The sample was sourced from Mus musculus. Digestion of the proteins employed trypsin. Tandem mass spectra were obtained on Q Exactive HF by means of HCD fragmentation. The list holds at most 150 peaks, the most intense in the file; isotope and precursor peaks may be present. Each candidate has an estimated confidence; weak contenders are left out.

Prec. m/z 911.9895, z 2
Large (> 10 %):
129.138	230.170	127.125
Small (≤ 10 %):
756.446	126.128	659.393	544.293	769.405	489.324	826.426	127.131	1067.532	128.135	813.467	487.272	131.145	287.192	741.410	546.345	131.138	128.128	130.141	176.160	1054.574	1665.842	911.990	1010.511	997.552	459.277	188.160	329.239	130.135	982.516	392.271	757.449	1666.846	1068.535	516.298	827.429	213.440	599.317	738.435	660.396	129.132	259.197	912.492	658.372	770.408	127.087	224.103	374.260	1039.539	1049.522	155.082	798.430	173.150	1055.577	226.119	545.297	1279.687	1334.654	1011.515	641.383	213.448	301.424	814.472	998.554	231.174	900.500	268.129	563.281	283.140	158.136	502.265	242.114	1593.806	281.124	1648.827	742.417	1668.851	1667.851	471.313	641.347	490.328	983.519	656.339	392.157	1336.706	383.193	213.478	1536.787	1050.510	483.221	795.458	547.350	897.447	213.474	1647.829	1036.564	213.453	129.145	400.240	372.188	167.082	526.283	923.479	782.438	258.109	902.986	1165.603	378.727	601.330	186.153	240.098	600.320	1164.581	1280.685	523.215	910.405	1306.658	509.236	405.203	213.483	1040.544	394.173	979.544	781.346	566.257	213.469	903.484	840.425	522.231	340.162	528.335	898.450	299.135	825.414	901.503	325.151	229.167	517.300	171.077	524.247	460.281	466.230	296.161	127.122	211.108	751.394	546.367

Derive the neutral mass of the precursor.
(m/z − 1.00728) × 2 = 1821.964 Da.

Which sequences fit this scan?
(tmt)-GP(ox)SGPQGPSGPP(ox)GP(ox)K(tmt) [0.90]

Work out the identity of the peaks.
reporter ion = 126.128, int. GP-CO = 127.087, reporter ion = 127.122, reporter ion = 127.125, reporter ion = 127.131, reporter ion = 128.128, reporter ion = 128.135, reporter ion = 129.132, reporter ion = 129.138, reporter ion = 129.145, reporter ion = 130.135, reporter ion = 130.141, reporter ion = 131.138, reporter ion = 131.145, int. GP = 155.082, int. P(ox)G = 171.077, int. PP(ox) = 211.108, int. SGP-H2O = 224.103, int. PQ = 226.119, intact tag = 230.170, intact tag M+1 = 231.174, int. P(ox)SG-H2O = 240.098, int. SGP = 242.114, int. P(ox)SG = 258.109, a1 = 259.197, int. GPP(ox) = 268.129, int. GPQ = 283.140, b1 = 287.192, int. GPSG = 299.135, int. GPP(ox)G = 325.151, int. GPQG = 340.162, b2 = 400.240, a3 = 459.277, a3 M+1 = 460.281, y2-H2O = 471.313, int. P(ox)SGPQ = 483.221, b3 = 487.272, y2 = 489.324, y2 M+1 = 490.328, int. PSGPP(ox)G = 509.236, a4 = 516.298, a4 M+1 = 517.300, int. PQGPSG = 524.247, b4-H2O = 526.283, y3-H2O = 528.335, b4 = 544.293, b4 M+1 = 545.297, y3 = 546.345, y3 M+1 = 547.350, b5 = 641.347, y4-H2O = 641.383, y4 = 659.393, y4 M+1 = 660.396, a6 = 741.410, a6 M+1 = 742.417, b6-H2O = 751.394, y5 = 756.446, y5 M+1 = 757.449, b6 = 769.405, b6 M+1 = 770.408, a7 = 798.430, y6 = 813.467, y6 M+1 = 814.472, b7 = 826.426, b7 M+1 = 827.429, y7 = 900.500, y7 M+1 = 901.503, precursor-H2O++ = 902.986, precursor-H2O++ M+1 = 903.484, precursor++ = 911.990, precursor++ M+1 = 912.492, b8 = 923.479, y8-H2O = 979.544, a9 = 982.516, a9 M+1 = 983.519, y8 = 997.552, y8 M+1 = 998.554, b9 = 1010.511, b9 M+1 = 1011.515, y9-H2O = 1036.564, a10 = 1039.539, a10 M+1 = 1040.544, b10-H2O = 1049.522, b10-NH3 = 1050.510, y9 = 1054.574, y9 M+1 = 1055.577, b10 = 1067.532, b10 M+1 = 1068.535, b11 = 1164.581, y10-NH3 = 1165.603, y11 = 1279.687, y11 M+1 = 1280.685, a13 = 1306.658, b13 = 1334.654, y12 = 1336.706, y14 = 1536.787

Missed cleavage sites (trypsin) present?
None present.